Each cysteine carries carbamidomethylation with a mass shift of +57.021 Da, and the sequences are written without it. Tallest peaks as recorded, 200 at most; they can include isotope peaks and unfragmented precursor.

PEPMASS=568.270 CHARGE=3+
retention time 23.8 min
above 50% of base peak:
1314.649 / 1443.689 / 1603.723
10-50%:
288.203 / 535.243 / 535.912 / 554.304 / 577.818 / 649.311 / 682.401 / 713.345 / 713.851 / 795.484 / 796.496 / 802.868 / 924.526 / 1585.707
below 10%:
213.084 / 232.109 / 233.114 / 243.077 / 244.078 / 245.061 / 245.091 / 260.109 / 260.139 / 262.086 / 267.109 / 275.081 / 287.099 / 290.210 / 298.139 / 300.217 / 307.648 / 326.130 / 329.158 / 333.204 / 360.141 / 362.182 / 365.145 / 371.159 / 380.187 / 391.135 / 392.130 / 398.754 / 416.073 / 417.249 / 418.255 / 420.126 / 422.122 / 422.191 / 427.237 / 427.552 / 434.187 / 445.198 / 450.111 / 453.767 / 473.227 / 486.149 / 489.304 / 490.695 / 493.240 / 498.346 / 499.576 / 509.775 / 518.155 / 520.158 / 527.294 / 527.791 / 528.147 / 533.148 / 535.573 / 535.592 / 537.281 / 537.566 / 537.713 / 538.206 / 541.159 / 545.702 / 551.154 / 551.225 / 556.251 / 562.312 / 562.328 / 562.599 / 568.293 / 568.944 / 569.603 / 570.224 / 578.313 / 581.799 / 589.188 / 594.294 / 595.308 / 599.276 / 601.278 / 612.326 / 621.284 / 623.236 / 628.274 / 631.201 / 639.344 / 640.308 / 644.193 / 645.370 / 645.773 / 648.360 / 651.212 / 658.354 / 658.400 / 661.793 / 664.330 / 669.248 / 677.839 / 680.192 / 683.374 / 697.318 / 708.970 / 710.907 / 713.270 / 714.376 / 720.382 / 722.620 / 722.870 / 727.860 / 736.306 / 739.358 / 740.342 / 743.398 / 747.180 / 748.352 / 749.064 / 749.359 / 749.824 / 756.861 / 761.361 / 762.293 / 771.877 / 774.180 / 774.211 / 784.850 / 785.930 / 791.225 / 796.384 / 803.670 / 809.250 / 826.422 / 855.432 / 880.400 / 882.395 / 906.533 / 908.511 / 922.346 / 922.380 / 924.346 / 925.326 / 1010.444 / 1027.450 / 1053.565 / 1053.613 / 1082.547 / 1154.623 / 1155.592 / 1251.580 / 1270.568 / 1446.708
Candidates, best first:
  VCECTEELKHELR, 0.99
Modified residues: only the fixed ones
Monoisotopic mass: 1701.7814 Da
Explained intensity: 58%
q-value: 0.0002
Observed mass: 1701.788 Da
Stretches of unproven order: L12-R13
Identified fragments: a2+ = 232.11, b2+ = 260.11, int CT = 262.09, int HE = 267.11, y2+ = 288.20, int TEE = 360.14, y3+ = 417.25, int CEC = 450.11, y7-H2O++ = 453.77, int TEEL = 473.23, y8++ = 527.29, y12+++ = 535.24, y12+++ iso1 = 535.57, y4-NH3+ = 537.28, y4+ = 554.30, precursor-NH3+++ = 562.60, y9++ = 577.82, y10-NH3++ = 649.31, y5+ = 682.40, y11-H2O++ = 713.35, y11-H2O++ iso1 = 713.85, y6+ = 795.48, y7+ = 924.53, y8+ = 1053.57, y9+ = 1154.62, y10+ = 1314.65, y11+ = 1443.69, y12-H2O+ = 1585.71, y12+ = 1603.72

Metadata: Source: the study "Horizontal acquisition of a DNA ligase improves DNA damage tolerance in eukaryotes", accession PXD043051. The sample comes from Adineta vaga. Conditions of this sample: material: whole animal soluble protein extract. Digestion was done with trypsin. The instrument in this experiment was timsTOF Pro.